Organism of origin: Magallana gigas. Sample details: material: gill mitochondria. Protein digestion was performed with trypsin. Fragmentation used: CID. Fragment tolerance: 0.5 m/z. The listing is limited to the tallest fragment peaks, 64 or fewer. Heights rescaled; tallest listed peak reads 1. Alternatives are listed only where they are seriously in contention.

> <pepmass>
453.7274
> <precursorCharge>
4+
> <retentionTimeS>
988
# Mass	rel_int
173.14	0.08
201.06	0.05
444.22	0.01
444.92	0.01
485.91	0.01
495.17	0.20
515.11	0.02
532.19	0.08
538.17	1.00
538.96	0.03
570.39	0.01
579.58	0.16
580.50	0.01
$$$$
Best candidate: SLEGSRPDNPPTEKER
Est. probability: 60%
Runners-up: nothing close
Interpreted peaks: 173.14 a2, 201.06 b2, 495.17 y13+++, 538.17 y14+++